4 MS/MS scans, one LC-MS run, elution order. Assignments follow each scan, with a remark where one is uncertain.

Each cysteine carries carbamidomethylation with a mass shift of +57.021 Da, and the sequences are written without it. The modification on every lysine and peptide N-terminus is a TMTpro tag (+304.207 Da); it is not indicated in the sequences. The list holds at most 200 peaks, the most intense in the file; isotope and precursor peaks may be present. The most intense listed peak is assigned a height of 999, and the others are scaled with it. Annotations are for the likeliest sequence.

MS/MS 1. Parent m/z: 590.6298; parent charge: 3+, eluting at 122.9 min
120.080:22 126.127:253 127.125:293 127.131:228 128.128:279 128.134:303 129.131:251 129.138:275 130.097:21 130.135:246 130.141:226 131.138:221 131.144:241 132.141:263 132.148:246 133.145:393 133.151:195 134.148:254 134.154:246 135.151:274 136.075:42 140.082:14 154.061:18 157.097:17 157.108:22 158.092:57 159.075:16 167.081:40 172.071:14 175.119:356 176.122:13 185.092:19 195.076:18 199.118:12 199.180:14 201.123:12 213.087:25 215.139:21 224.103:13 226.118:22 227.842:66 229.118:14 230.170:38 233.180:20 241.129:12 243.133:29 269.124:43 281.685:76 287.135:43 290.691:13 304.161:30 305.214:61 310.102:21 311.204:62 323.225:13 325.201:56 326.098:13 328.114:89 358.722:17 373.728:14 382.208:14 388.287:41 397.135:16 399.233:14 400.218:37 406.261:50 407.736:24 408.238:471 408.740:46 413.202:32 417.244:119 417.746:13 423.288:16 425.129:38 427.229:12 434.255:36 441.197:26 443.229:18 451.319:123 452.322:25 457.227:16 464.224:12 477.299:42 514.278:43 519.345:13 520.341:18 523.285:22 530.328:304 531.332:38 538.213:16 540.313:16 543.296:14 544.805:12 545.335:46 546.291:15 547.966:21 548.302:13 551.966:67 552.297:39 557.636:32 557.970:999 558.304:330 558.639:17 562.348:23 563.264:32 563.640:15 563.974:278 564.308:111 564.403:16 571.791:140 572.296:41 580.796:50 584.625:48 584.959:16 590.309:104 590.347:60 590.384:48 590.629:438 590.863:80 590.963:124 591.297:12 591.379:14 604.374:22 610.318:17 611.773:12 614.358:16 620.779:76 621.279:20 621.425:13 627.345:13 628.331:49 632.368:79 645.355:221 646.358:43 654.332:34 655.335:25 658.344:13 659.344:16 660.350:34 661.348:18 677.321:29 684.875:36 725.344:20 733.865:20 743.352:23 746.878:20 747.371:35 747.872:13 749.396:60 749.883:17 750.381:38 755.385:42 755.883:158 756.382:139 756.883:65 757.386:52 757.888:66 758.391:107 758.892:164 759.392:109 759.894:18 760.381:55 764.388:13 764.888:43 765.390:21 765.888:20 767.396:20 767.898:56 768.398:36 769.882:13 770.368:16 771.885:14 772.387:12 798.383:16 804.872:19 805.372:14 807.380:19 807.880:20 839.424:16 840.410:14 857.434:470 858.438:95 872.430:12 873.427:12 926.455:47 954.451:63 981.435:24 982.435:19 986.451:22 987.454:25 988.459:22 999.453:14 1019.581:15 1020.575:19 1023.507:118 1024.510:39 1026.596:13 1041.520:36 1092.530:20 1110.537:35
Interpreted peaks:
- y1, 175.119
- y2, 304.161
- y3, 417.244
- y4, 530.328
- y5, 645.355
- y6, 760.381
- y7, 857.434
- b1, 406.261
- b2^2, 281.685
- b3^2, 325.201
- b4^2, 373.728
- b5^2, 457.227
- b7^2, 563.264
- b8^2, 620.779
- b9^2, 677.321
- b10^2, 733.865
- b11^2, 798.383
- y1-H2O, 157.108
- y1-NH3, 158.092
- y2-NH3, 287.135
- y3-H2O, 399.233
- y3-NH3, 400.218
- y5-H2O, 627.345
- y5-NH3, 628.331
- y6-NH3, 743.352
- y7-H2O, 839.424
- y7-NH3, 840.410
- y8-H3PO4, 926.455
- y9-H3PO4, 1023.507
- y10-H3PO4, 1110.537
- b2-NH3, 545.335
- b3-NH3, 632.368
- b5-H3PO4^2, 408.238
- b7-H3PO4^2, 514.278
- b8-H3PO4^2, 571.791
- b8-H2O^2, 611.773
- b10-H3PO4^2, 684.875
- b10-NH3^2, 725.344
- b11-H3PO4^2, 749.396
- precursor-H3PO4^3, 557.970
- precursor-H2O^3, 584.625
- precursor^3, 590.629
- SP-CO internal, 157.097
- SP-H2O internal, 167.081
- SP internal, 185.092
- DI-CO internal, 201.123
- PD internal, 213.087
- LE-CO internal, 215.139
- DI internal, 229.118
- LE internal, 243.133
- PDD internal, 328.114
- PDDI internal, 441.197
- cleaved tag, 305.214
- reporter, 126.127
- reporter, 127.125
- reporter, 127.131
- reporter, 128.128
- reporter, 128.134
- reporter, 129.131
- reporter, 129.138
- reporter, 130.135
- reporter, 130.141
- reporter, 131.138
- reporter, 131.144
- reporter, 132.141
- reporter, 132.148
- reporter, 133.145
- reporter, 133.151
- reporter, 134.148
- reporter, 134.154
- reporter, 135.151
- y1+i, 176.122
- b5-H3PO4^2+i, 408.740
- y4+i, 531.332
- precursor-H3PO4^3+i, 558.304
- precursor-H3PO4^3+2i, 558.639
- b8-H3PO4^2+i, 572.296
- precursor-H2O^3+i, 584.959
- precursor^3+i, 590.963
- precursor^3+2i, 591.297
- b8^2+i, 621.279
- y5+i, 646.358
- y7+i, 858.438
- y9-H3PO4+i, 1024.510
Interpretation: TRSPS(ph)PDDILER, probability 0.99
Modified residues: phosphorylation on S5; Monoisotopic mass: 1768.8681 Da; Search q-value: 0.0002; Taxon: Homo sapiens

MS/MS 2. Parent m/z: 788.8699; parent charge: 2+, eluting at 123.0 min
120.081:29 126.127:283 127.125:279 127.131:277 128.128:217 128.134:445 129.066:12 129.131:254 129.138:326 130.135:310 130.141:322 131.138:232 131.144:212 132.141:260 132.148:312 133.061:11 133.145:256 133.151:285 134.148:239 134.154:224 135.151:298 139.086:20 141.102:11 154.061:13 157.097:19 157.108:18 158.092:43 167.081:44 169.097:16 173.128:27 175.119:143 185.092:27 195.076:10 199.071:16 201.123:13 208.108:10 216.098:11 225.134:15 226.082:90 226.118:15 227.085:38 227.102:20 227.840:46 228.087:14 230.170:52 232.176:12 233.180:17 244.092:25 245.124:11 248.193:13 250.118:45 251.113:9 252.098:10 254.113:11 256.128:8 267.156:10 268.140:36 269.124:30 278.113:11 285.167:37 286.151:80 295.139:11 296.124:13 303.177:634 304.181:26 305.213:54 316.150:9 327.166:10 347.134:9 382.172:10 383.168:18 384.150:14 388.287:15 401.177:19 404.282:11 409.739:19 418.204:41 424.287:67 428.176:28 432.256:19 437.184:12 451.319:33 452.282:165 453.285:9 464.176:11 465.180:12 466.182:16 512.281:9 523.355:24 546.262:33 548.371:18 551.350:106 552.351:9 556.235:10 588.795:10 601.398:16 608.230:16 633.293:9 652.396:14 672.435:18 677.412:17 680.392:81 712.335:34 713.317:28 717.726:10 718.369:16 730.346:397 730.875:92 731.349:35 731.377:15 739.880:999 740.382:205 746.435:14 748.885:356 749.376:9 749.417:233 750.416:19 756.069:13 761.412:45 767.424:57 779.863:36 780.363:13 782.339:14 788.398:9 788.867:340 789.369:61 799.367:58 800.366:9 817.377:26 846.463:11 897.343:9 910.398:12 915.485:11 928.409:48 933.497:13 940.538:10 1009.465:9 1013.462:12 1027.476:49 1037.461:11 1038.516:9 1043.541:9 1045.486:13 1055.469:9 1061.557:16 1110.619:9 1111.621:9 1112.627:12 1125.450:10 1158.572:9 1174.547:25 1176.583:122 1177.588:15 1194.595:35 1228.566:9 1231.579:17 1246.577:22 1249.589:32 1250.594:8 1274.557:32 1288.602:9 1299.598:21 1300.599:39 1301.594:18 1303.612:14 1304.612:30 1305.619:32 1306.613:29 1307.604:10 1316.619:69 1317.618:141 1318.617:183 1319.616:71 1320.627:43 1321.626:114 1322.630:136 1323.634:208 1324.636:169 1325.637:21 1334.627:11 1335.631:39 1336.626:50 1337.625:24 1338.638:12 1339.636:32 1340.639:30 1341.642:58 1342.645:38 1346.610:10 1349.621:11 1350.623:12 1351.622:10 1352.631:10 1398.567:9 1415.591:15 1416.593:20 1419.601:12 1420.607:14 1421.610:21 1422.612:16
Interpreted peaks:
- y1, 175.119
- y2, 303.177
- y3, 418.204
- y4, 546.262
- y5, 633.293
- y6, 730.346
- y7, 897.343
- y9, 1125.450
- b1, 452.282
- b2, 551.350
- b3, 680.392
- b8, 1274.557
- y1-H2O, 157.108
- y1-NH3, 158.092
- y2-H2O, 285.167
- y2-NH3, 286.151
- y3-NH3, 401.177
- y6-H2O, 712.335
- y6-NH3, 713.317
- y7-H3PO4, 799.367
- y8-H3PO4, 928.409
- y9-H3PO4, 1027.476
- b4-H3PO4, 749.417
- b5-H3PO4, 846.463
- b6-H3PO4, 933.497
- b6-H2O, 1013.462
- b7-H3PO4, 1061.557
- b8-H3PO4, 1176.583
- a1, 424.287
- a2, 523.355
- a3, 652.396
- precursor-H3PO4^2, 739.880
- precursor-H2O^2, 779.863
- precursor^2, 788.867
- PS-CO internal, 157.097
- PS-H2O internal, 167.081
- PS internal, 185.092
- SQ internal, 216.098
- QD internal, 244.092
- PSQD internal, 428.176
- PSQDQ internal, 556.235
- immonium F, 120.081
- cleaved tag, 305.213
- reporter, 126.127
- reporter, 127.125
- reporter, 127.131
- reporter, 128.128
- reporter, 128.134
- reporter, 129.131
- reporter, 129.138
- reporter, 130.135
- reporter, 130.141
- reporter, 131.138
- reporter, 131.144
- reporter, 132.141
- reporter, 132.148
- reporter, 133.145
- reporter, 133.151
- reporter, 134.148
- reporter, 134.154
- reporter, 135.151
- y2+i, 304.181
- b1+i, 453.285
- b2+i, 552.351
- y6+i, 731.349
- precursor-H3PO4^2+i, 740.382
- b4-H3PO4+i, 750.416
- precursor-H2O^2+i, 780.363
- precursor^2+i, 789.369
- y7-H3PO4+i, 800.366
- b8-H3PO4+i, 1177.588
Interpretation: FVES(ph)PSQDQR, probability 0.99
Modified residues: phosphorylation on S4; Monoisotopic mass: 1575.7255 Da; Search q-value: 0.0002; Taxon: Homo sapiens

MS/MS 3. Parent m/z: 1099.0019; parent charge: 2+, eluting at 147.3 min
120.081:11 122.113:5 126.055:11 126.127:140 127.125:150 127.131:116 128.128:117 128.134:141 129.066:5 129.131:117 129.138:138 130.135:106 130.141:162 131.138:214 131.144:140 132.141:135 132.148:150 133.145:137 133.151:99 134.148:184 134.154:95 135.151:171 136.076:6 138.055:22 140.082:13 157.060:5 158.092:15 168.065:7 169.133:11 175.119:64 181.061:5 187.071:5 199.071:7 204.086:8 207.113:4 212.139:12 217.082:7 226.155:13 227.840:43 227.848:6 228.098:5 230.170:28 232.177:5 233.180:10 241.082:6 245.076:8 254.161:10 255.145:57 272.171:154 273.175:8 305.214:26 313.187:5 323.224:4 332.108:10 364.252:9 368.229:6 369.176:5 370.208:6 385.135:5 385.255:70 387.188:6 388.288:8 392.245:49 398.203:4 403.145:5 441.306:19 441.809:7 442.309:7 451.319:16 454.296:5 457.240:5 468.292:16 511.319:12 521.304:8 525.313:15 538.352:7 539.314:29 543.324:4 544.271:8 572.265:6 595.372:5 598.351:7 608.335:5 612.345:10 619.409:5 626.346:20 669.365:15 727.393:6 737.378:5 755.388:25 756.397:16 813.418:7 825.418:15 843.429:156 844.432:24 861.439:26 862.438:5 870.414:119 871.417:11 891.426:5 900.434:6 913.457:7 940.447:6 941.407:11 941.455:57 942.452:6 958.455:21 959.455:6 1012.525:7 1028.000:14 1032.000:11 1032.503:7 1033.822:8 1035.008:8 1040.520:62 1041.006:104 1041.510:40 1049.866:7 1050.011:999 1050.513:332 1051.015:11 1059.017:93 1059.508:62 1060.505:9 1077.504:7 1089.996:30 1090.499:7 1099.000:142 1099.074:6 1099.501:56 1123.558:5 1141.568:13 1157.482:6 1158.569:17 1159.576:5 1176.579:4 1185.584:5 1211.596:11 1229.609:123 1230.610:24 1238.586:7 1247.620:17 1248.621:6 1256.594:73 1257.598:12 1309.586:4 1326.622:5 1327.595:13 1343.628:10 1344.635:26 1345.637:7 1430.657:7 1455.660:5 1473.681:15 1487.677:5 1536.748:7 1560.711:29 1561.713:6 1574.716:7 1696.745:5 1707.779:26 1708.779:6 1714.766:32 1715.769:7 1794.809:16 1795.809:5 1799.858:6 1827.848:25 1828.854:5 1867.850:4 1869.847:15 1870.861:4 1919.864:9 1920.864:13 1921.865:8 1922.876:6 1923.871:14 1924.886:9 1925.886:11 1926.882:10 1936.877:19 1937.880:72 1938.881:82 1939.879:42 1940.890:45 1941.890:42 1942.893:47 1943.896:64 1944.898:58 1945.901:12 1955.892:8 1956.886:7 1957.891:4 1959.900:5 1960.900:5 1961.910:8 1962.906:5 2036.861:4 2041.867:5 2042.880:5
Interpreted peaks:
- y1, 175.119
- y2, 272.171
- y3, 385.255
- y9, 941.407
- y11, 1157.482
- y13, 1327.595
- b1, 392.245
- b2, 539.314
- b3, 626.346
- b4, 755.388
- b5, 870.414
- b6, 941.455
- b7, 1040.520
- b8, 1141.568
- b9, 1256.594
- b10, 1343.628
- b11, 1430.657
- b12, 1487.677
- b13, 1574.716
- y1-NH3, 158.092
- y2-H2O, 254.161
- y2-NH3, 255.145
- y3-NH3, 368.229
- y4-H3PO4, 468.292
- y5-H3PO4, 525.313
- y6-H3PO4, 612.345
- y7-H3PO4, 669.365
- y9-H3PO4, 843.429
- y10-H3PO4, 958.455
- y12-H3PO4, 1158.569
- y13-H3PO4, 1229.609
- y13-H2O, 1309.586
- y14-H3PO4, 1344.635
- y15-H3PO4, 1473.681
- y16-H3PO4, 1560.711
- y17-H3PO4, 1707.779
- b2-H2O, 521.304
- b3-H2O, 608.335
- b4-H2O, 737.378
- b8-H2O, 1123.558
- b9-H2O, 1238.586
- b15-H3PO4, 1714.766
- b16-H3PO4, 1827.848
- a1, 364.252
- a2, 511.319
- a3, 598.351
- a4, 727.393
- a6, 913.457
- a7, 1012.525
- precursor-H3PO4^2, 1050.011
- precursor-H2O^2, 1089.996
- precursor^2, 1099.000
- DA internal, 187.071
- SE-H2O internal, 199.071
- SE internal, 217.082
- ED internal, 245.076
- SED internal, 332.108
- DAVT internal, 387.188
- SEDA internal, 403.145
- immonium F, 120.081
- cleaved tag, 305.214
- reporter, 126.127
- reporter, 127.125
- reporter, 127.131
- reporter, 128.128
- reporter, 128.134
- reporter, 129.131
- reporter, 129.138
- reporter, 130.135
- reporter, 130.141
- reporter, 131.138
- reporter, 131.144
- reporter, 132.141
- reporter, 132.148
- reporter, 133.145
- reporter, 133.151
- reporter, 134.148
- reporter, 134.154
- reporter, 135.151
- y2+i, 273.175
- b4+i, 756.397
- y9-H3PO4+i, 844.432
- b5+i, 871.417
- b6+i, 942.452
- y10-H3PO4+i, 959.455
- precursor-H3PO4^2+i, 1050.513
- precursor-H3PO4^2+2i, 1051.015
- precursor-H2O^2+i, 1090.499
- precursor^2+i, 1099.501
- y12-H3PO4+i, 1159.576
- y13-H3PO4+i, 1230.610
- b9+i, 1257.598
- y14-H3PO4+i, 1345.637
- y16-H3PO4+i, 1561.713
- y17-H3PO4+i, 1708.779
- b15-H3PO4+i, 1715.769
- b16-H3PO4+i, 1828.854
Interpretation: SFSEDAVTDSSGSGT(ph)LPR, probability 0.90; SFSEDAVTDSSGS(ph)GTLPR, probability 0.05
Modified residues: phosphorylation on T15; Monoisotopic mass: 2195.9908 Da; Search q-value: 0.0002; Taxon: Homo sapiens

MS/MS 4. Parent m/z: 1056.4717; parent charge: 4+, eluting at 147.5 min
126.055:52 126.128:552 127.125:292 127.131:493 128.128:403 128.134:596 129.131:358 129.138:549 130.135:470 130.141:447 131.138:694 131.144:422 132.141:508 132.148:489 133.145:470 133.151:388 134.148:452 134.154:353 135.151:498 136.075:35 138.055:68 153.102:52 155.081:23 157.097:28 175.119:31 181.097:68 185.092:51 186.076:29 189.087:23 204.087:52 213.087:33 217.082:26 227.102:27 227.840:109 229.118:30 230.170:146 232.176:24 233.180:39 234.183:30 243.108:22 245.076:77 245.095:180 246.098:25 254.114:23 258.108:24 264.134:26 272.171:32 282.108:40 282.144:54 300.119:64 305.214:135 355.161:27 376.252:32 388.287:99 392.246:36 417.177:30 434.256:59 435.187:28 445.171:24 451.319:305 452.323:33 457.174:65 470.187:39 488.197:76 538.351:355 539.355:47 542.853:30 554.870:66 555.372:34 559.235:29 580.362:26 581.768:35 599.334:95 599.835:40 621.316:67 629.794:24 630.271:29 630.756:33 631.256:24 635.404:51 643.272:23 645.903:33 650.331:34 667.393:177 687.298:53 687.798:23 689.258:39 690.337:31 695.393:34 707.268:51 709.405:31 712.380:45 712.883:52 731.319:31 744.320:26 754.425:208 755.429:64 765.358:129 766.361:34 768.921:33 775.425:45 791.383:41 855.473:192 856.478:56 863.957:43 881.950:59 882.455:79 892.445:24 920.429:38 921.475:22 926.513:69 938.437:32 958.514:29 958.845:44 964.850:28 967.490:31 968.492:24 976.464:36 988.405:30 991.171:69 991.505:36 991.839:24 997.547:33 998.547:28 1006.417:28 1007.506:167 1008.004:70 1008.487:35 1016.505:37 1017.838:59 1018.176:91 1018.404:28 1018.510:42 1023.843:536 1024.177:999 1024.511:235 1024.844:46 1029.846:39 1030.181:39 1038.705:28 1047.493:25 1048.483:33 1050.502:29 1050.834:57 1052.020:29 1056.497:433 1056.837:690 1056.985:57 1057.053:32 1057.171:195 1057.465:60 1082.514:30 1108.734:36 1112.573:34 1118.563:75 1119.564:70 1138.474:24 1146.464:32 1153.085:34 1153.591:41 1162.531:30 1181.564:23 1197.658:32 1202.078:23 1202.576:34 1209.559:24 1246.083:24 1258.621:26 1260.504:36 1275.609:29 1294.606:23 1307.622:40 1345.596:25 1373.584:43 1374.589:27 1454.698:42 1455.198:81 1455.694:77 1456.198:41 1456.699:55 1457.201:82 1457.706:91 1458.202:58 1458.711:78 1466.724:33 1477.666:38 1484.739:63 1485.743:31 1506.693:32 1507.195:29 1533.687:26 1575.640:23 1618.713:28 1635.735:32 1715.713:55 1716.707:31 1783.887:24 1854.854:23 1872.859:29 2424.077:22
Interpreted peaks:
- y1, 451.319
- y2, 538.351
- y3, 667.393
- y4, 754.425
- y5, 855.473
- y6, 926.513
- y7, 997.547
- y8, 1112.573
- y12, 1484.739
- y15, 1783.887
- y15^2, 892.445
- b1, 392.246
- b3, 621.316
- b6, 1018.404
- b7, 1146.464
- b8, 1260.504
- b9, 1373.584
- b11, 1575.640
- y12-H2O, 1466.724
- y17-H2O^2, 1008.487
- b4-H3PO4, 690.337
- b5-H3PO4, 791.383
- b6-H3PO4, 920.429
- b7-H3PO4, 1048.483
- b8-H3PO4, 1162.531
- b9-H3PO4, 1275.609
- b11-H3PO4, 1477.666
- b13-H3PO4, 1635.735
- b13-H2O, 1715.713
- a9, 1345.596
- DAA internal, 258.108
- PDS-H2O internal, 282.108
- PDS internal, 300.119
- PM(ox)PD internal, 457.174
- PSSTD internal, 488.197
- PSSTDA internal, 559.235
- PM(ox)PDSY internal, 707.268
- immonium Y, 136.075
- cleaved tag, 305.214
- reporter, 126.128
- reporter, 127.125
- reporter, 127.131
- reporter, 128.128
- reporter, 128.134
- reporter, 129.131
- reporter, 129.138
- reporter, 130.135
- reporter, 130.141
- reporter, 131.138
- reporter, 131.144
- reporter, 132.141
- reporter, 132.148
- reporter, 133.145
- reporter, 133.151
- reporter, 134.148
- reporter, 134.154
- reporter, 135.151
- y1+i, 452.323
- y2+i, 539.355
- y4+i, 755.429
- y5+i, 856.478
- y7+i, 998.547
- b9+i, 1374.589
- y12+i, 1485.743
- b13-H2O+i, 1716.707
Interpretation: SNDS(ph)TEQNLSDGTPM(ox)PDSYPTTPSSTDAATSESK, probability 0.75; SNDST(ph)EQNLSDGTPM(ox)PDSYPTTPSSTDAATSESK, probability 0.20
Taxon: Homo sapiens

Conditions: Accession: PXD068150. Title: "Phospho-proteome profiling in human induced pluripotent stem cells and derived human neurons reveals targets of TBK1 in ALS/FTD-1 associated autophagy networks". In terms of species, the sample is from Homo sapiens. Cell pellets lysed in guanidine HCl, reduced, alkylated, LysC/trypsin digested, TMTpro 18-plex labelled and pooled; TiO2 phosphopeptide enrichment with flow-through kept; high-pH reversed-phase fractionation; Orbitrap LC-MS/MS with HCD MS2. Sample conditions: method: TMTpro 18-plex, Orbitrap HCD MS2. The protease used was trypsin. Spectra were acquired by HCD fragmentation.